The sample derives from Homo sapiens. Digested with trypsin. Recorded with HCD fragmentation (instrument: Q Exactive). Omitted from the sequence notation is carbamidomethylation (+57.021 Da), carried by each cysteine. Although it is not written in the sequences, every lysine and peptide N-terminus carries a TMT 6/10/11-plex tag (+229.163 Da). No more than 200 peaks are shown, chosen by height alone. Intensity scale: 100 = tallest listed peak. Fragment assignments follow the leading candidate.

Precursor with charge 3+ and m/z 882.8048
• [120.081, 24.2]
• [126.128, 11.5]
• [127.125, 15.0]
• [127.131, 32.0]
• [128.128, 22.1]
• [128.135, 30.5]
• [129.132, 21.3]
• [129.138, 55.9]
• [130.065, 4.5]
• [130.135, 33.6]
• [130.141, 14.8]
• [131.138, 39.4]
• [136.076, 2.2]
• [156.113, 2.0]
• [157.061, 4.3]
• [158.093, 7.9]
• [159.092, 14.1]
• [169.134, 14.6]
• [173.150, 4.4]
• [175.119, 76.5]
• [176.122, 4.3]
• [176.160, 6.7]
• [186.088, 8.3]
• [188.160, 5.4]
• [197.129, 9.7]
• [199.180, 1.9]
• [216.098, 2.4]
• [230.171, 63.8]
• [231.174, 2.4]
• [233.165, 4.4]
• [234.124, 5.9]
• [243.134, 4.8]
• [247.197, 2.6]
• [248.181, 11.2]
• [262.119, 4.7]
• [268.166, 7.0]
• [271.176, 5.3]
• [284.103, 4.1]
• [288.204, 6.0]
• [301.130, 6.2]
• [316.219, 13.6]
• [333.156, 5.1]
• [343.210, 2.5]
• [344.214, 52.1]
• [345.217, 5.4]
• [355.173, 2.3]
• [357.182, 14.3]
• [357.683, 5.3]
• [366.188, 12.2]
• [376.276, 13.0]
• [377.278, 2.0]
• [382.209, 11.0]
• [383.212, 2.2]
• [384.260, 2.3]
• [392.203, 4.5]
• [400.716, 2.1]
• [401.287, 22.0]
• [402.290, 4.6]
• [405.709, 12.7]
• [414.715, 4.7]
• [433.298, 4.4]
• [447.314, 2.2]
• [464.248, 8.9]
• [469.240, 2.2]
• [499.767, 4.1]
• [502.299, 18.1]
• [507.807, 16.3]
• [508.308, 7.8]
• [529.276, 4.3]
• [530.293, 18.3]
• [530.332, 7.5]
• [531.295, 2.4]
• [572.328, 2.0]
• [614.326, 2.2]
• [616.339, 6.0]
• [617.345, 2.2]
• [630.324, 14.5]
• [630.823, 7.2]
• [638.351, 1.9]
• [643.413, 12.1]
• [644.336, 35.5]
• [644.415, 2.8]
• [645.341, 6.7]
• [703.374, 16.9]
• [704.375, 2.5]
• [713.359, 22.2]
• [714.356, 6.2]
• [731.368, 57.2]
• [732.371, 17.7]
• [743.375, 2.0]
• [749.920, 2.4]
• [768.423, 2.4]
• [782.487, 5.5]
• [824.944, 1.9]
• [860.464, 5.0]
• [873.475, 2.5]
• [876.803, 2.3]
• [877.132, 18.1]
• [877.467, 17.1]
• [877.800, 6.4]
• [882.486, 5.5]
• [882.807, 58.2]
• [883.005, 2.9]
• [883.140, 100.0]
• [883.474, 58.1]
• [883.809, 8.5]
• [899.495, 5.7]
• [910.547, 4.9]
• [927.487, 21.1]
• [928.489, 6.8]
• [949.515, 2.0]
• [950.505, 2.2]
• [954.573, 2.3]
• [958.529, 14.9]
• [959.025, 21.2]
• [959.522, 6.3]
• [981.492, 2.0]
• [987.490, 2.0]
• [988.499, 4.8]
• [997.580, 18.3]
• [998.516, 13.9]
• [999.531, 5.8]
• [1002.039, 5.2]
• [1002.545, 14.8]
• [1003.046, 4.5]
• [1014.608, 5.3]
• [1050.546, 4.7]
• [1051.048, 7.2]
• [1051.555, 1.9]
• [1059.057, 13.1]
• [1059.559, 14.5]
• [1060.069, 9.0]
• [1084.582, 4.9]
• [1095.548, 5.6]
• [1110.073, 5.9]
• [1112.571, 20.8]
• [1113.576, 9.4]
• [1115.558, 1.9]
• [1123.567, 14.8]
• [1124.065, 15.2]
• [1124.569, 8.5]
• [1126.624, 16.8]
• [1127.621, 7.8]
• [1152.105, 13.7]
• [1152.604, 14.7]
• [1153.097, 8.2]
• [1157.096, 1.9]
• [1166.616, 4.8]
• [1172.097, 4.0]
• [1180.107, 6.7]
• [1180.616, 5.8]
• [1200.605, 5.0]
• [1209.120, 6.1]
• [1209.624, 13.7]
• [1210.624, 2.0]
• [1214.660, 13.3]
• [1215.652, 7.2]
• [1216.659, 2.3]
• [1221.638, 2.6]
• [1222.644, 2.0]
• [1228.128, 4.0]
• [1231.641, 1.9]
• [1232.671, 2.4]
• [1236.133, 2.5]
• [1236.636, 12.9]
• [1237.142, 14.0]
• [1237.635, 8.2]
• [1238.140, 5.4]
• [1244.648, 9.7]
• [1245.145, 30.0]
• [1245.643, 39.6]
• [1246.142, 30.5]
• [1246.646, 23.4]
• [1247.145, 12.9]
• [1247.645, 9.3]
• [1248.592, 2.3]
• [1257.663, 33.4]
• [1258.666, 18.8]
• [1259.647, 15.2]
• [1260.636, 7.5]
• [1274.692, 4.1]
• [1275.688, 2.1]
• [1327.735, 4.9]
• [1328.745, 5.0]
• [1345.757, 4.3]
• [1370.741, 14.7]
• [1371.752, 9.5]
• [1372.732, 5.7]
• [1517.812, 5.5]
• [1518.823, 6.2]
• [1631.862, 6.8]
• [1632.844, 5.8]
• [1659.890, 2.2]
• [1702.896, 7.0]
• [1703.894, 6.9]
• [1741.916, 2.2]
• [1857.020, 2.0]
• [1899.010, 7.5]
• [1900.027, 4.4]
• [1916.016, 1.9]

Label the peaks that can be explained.
120.081 (imm(F)), 126.128 (reporter), 127.125 (reporter), 127.131 (reporter), 128.128 (reporter), 128.135 (reporter), 129.132 (reporter), 129.138 (reporter), 130.135 (reporter), 130.141 (reporter), 131.138 (reporter), 158.093 (y1-NH3), 159.092 (imm(W)), 169.134 (internal PV-CO), 175.119 (y1), 176.122 (y1 isotope), 186.088 (internal AN), 197.129 (internal PV), 216.098 (internal SQ), 230.171 (cleaved tag), 231.174 (cleaved tag isotope), 234.124 (internal NF-CO), 243.134 (internal LE), 262.119 (internal NF), 268.166 (internal PVA), 271.176 (y2-NH3), 288.204 (y2), 301.130 (internal WN), 316.219 (a1), 333.156 (internal ANF), 344.214 (b1), 345.217 (b1 isotope), 382.209 (internal PVAN), 383.212 (internal PVAN isotope), 384.260 (y3-NH3), 392.203 (internal FIM), 401.287 (y3), 402.290 (y3 isotope), 502.299 (a2), 507.807 (y8^2), 508.308 (y8^2 isotope), 529.276 (internal PVANF), 530.293 (b2), 530.332 (y4), 531.295 (b2 isotope), 572.328 (y9^2), 616.339 (a3), 617.345 (a3 isotope), 643.413 (y5), 644.336 (b3), 644.415 (y5 isotope), 645.341 (b3 isotope), 703.374 (a4), 704.375 (a4 isotope), 713.359 (b4-H2O), 714.356 (b4-H2O isotope), 731.368 (b4), 732.371 (b4 isotope), 782.487 (y6-NH3), 824.944 (y13^2), 860.464 (y14^2), 876.803 (parent-H2O^3), 877.132 (parent-NH3^3), 877.467 (parent-NH3^3 isotope), 877.800 (parent-NH3^3 2nd isotope), 882.807 (parent^3), 883.140 (parent^3 isotope), 883.474 (parent^3 2nd isotope), 883.809 (parent^3 3rd isotope), 899.495 (a6), 910.547 (y7-NH3), 927.487 (b6), 928.489 (b6 isotope), 949.515 (y16-H2O^2), 958.529 (y16^2), 959.025 (y16^2 isotope), 959.522 (y16^2 2nd isotope), 981.492 (b7-NH3), 997.580 (y8-NH3), 1002.039 (y17^2), 1014.608 (y8), 1084.582 (a8), 1095.548 (b8-NH3), 1112.571 (b8), 1113.576 (b8 isotope), 1123.567 (b17^2), 1124.065 (b17^2 isotope), 1124.569 (b17^2 2nd isotope), 1126.624 (y9-NH3), 1127.621 (y9-NH3 isotope), 1152.105 (y19^2), 1152.604 (y19^2 isotope), 1153.097 (y19^2 2nd isotope), 1180.107 (b18^2), 1180.616 (b18^2 isotope), 1228.128 (b19-NH3^2), 1231.641 (a9), 1257.663 (y10-NH3), 1258.666 (y10-NH3 isotope), 1259.647 (b9), 1274.692 (y10), 1275.688 (y10 isotope), 1370.741 (y11-NH3), 1371.752 (y11-NH3 isotope), 1372.732 (b10), 1517.812 (y12-NH3), 1518.823 (y12-NH3 isotope), 1631.862 (y13-NH3), 1702.896 (y14-NH3), 1703.894 (y14-NH3 isotope), 1899.010 (y16-NH3), 1900.027 (y16-NH3 isotope)

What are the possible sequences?
NWNSPVANFIMESQRLELIR, probability 99%

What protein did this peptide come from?
Aspartate--tRNA ligase, mitochondrial (DARS2, Q6PI48), residues 409 to 428.